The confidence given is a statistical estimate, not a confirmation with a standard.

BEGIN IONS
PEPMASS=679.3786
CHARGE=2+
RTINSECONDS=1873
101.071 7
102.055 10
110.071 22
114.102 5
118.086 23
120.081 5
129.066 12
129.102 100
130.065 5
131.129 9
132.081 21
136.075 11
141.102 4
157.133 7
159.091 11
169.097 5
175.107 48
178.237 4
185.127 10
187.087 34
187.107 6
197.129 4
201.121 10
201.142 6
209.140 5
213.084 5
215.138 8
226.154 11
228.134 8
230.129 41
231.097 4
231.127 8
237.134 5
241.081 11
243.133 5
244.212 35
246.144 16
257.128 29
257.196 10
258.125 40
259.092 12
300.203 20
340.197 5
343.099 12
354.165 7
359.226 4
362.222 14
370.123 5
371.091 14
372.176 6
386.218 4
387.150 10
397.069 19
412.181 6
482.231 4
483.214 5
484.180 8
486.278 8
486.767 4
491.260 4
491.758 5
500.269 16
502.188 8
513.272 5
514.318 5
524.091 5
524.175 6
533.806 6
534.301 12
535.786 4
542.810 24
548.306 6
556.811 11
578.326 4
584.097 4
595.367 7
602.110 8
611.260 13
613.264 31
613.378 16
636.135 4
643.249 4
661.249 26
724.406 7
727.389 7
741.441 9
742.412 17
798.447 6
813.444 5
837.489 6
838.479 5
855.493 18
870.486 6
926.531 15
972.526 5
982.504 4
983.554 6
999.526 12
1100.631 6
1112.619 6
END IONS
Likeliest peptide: AWKKVQEELAGV (confidence 99%)
Matched intensity: 32%
Bonds covered: 10 of 11
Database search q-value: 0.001
Taxon: Diaphorina citri
Precursor neutral mass: 1356.743 Da
Order not shown by the fragments: A1-W2
Assignments: 118.086: y1, 175.107: y2, 246.144: y3, 359.226: y4, 972.526: y9, 486.767: y9(2+), 1100.631: y10, 258.125: b2, 386.218: b3, 514.318: b4, 613.378: b5, 741.441: b6, 870.486: b7, 999.526: b8, 500.269: b8(2+), 1112.619: b9, 556.811: b9(2+), 228.134: y3-H2O, 595.367: b5-H2O, 724.406: b6-NH3, 362.222: b6-H2O(2+), 982.504: b8-NH3, 491.260: b8-H2O(2+), 491.758: b8-NH3(2+), 548.306: b9-NH3(2+), 230.129: a2, 354.165: internal EEL-H2O, 372.176: internal EEL, 387.150: internal QEE, 101.071: Imm-Q, 102.055: Imm-E, 159.091: Imm-W

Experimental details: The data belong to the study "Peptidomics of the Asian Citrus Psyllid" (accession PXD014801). The sample analysed here came from Diaphorina citri. The peptides were analyzed without enzymatic digestion. The instrument used was Orbitrap Fusion Lumos.